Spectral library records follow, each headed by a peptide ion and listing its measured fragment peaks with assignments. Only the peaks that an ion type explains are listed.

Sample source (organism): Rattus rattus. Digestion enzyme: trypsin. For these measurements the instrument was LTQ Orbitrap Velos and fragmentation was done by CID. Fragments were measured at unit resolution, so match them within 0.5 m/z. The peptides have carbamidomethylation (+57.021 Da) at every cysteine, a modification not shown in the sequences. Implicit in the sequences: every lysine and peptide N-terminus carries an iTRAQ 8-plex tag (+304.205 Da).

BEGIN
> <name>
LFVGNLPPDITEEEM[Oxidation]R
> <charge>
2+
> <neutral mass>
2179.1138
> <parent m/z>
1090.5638
390.46, 4% "a1"
418.40, 30% "b1"
419.34, 4% "b1 13C"
451.28, 3% "y3"
537.43, 7% "a2"
565.41, 30% "b2"
566.36, 7% "b2 13C"
636.55, 6% "a3"
664.54, 27% "b3"
665.55, 8% "b3 13C"
721.51, 6% "b4"
722.58, 3% "b4 13C"
835.57, 53% "b5"
836.57, 16% "b5 13C"
920.73, 15% "a6"
923.46, 16% "y7"
924.47, 7% "y7 13C"
948.71, 100% "b6"
949.66, 41% "b6 13C"
1038.52, 4% "y8"
1045.68, 4% "b7"
1135.58, 5% "y9"
1214.62, 4% "y10-H2O"
1215.68, 6% "y10-NH3"
1232.57, 81% "y10"
1233.56, 48% "y10 13C"
1257.70, 21% "b9"
1258.71, 13% "b9 13C"
1345.65, 8% "y11"
1346.63, 3% "y11 13C"
1370.83, 4% "b10"
1371.83, 3% "b10 13C"
1453.75, 21% "b11-H2O"
1471.87, 2% "b11"
1516.73, 16% "y13"
1517.69, 15% "y13 13C"
1600.96, 2% "b12"
1601.83, 3% "b12 13C"
1615.80, 8% "y14"
1616.78, 7% "y14 13C"
1762.87, 14% "y15"
END
ID confidence: 99%

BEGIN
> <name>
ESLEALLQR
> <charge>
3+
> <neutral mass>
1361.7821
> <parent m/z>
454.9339
157.14, 2% "y1-H2O"
175.12, 8% "y1"
265.32, 6% "y4 2+"
286.26, 3% "y2-NH3"
300.94, 8% "y5 2+"
303.31, 47% "y2"
365.50, 7% "y6 2+"
373.26, 4% "b4-H2O 2+"
382.40, 26% "b4 2+"
399.36, 6% "y3-NH3"
400.35, 1% "y3-NH3 13C"
408.78, 3% "b5-H2O 2+"
416.37, 100% "y3"
417.66, 55% "b5 2+"
474.41, 56% "b6 2+"
503.24, 14% "b2-H2O"
504.31, 1% "b2-H2O 13C"
512.35, 3% "y4-NH3"
521.30, 16% "b2"
522.38, 2% "b2 13C"
529.37, 35% "y4"
530.68, 39% "b7 2+"
583.41, 2% "y5-NH3"
595.07, 3% "b8 2+"
600.42, 31% "y5"
601.48, 9% "y5 13C"
616.38, 4% "b3-H2O"
617.44, 1% "b3-H2O 13C"
634.36, 23% "b3"
635.42, 5% "b3 13C"
729.48, 16% "y6"
730.52, 5% "y6 13C"
745.50, 2% "b4-H2O"
763.51, 25% "b4"
764.51, 5% "b4 13C"
816.55, 2% "b5-H2O"
834.51, 38% "b5"
835.53, 10% "b5 13C"
947.60, 11% "b6"
948.60, 5% "b6 13C"
END
ID confidence: 99%